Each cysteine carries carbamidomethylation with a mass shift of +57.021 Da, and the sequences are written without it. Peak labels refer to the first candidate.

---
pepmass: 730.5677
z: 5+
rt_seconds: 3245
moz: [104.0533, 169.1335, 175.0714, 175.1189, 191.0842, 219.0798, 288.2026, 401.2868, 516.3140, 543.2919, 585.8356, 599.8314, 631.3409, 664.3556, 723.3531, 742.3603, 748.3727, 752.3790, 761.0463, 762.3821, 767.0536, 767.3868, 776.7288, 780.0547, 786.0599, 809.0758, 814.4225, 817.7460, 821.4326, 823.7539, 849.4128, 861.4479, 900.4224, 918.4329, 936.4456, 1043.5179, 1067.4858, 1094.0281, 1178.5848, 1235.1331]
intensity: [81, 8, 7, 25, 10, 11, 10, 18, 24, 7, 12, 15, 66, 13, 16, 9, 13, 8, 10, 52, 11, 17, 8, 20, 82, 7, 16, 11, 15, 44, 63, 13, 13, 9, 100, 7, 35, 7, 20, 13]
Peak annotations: 936.45 (y8); 786.06 (b21+++); 104.05 (imm. M); 631.34 (y5); 849.41 (y7); 762.38 (y6); 823.75 (b22+++); 1067.49 (y9); 175.12 (y1); 516.31 (y4); 1178.58 (b21++); 401.29 (y3); 767.39 (b20+++ iso1); 821.43 (b14++); 599.83 (b10++); 861.45 (b23+++); 664.36 (b11++); 1235.13 (b22++); 219.08 (int(MS)); 767.05 (b20+++); 288.20 (y2); 191.08 (int(MS-CO)); 918.43 (y8-H2O); 175.07 (int(SS)); 543.29 (b9++)
Proposed sequence: DIRGDKITWIEGKEPGCETIGLLMSSMDDLIR (prob. 99%)
Formula: C156H258N42O52S3; Calculated monoisotopic mass: 3647.7997 Da; Mass error: +0.7 ppm; Bonds covered: 16 of 31; Protein match: Egl nine homolog 1 (EGLN1, Q9GZT9); Taxon: Homo sapiens

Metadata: The sample was obtained from Homo sapiens. Sample conditions: strain: HEK293T; medium: DMEM with 10% fetal calf serum and 2 mM glutamine; method: Q Exactive, HCD, label-free. The sample was digested using trypsin. Spectra were acquired by HCD fragmentation.